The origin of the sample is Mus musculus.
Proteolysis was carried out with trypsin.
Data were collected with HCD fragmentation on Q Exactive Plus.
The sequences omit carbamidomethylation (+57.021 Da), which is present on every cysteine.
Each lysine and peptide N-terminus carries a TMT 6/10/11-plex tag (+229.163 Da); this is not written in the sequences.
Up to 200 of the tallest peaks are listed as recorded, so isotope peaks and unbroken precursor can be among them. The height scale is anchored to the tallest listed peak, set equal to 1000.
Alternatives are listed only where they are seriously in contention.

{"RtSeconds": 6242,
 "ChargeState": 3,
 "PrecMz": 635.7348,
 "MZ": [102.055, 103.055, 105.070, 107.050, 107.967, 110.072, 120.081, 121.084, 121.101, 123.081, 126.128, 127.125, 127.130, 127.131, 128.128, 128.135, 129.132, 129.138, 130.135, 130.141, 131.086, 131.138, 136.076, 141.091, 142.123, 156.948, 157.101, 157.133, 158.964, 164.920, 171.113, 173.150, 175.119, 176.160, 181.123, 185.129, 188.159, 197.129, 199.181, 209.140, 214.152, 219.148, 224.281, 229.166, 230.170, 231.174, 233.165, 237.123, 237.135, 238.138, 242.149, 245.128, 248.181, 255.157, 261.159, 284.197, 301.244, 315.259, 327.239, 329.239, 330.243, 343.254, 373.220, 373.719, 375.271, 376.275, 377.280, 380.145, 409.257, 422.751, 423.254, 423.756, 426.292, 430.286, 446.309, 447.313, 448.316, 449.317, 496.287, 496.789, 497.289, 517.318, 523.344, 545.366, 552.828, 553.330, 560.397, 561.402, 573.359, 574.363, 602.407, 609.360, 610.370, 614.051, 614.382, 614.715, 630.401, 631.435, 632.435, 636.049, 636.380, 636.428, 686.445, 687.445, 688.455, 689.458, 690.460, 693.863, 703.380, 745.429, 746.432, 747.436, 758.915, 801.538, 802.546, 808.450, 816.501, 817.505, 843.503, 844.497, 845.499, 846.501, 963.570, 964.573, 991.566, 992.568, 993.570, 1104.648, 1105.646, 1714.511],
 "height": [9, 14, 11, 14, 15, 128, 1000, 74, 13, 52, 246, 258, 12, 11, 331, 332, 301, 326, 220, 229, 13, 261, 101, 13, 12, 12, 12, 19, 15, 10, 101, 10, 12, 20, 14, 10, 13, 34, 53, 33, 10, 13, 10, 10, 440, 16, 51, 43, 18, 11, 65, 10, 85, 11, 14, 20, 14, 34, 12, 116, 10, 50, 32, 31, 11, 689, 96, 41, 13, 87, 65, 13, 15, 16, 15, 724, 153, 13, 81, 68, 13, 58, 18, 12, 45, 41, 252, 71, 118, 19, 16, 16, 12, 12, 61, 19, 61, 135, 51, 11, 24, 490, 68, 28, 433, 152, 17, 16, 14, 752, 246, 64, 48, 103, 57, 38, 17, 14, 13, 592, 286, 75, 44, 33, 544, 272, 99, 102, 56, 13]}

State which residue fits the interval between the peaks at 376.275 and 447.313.
A residue mass of 71.037, that of alanine (A), matches the observed gap of 71.038.

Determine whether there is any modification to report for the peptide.
No, nothing to report.

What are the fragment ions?
y1 = 376.275, y2 = 447.313, y3 = 560.397, y4 = 631.435, y5 = 688.455, y6 = 801.538, b1 = 343.254, b2 = 430.286, b3 = 517.318, b4 = 630.401, b5 = 745.429, b6 = 844.497, b7 = 991.566, b8 = 1104.648, a1 = 315.259, a4 = 602.407, a6 = 816.501, a7 = 963.570, internal AI-CO = 157.133, internal IG = 171.113, internal AI = 185.129, internal FI-CO = 233.165, internal IGA = 242.149, internal FI = 261.159, internal IIG = 284.197, F immonium = 120.081, whole tag = 230.170, tag reporter = 126.128, tag reporter = 127.125, tag reporter = 127.130, tag reporter = 127.131, tag reporter = 128.128, tag reporter = 128.135, tag reporter = 129.132, tag reporter = 129.138, tag reporter = 130.135, tag reporter = 130.141, tag reporter = 131.138, F immonium iso1 = 121.084, whole tag iso1 = 231.174, y1 iso1 = 377.280, y2 iso1 = 448.316, y2 iso2 = 449.317, y3 iso1 = 561.402, y4 iso1 = 632.435, y5 iso1 = 689.458, y5 iso2 = 690.460, b5 iso1 = 746.432, b5 iso2 = 747.436, y6 iso1 = 802.546, a6 iso1 = 817.505, b6 iso1 = 845.499, b6 iso2 = 846.501, a7 iso1 = 964.573, b7 iso1 = 992.568, b7 iso2 = 993.570, b8 iso1 = 1105.646

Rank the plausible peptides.
LSSLDVFIIGAIAK
Reliability: probable

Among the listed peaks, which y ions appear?
y1, y2, y3, y4, y5 and y6.

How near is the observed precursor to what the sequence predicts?
Theoretical m/z = 635.7324, thus error = +3.8 ppm.

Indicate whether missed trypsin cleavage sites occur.
No.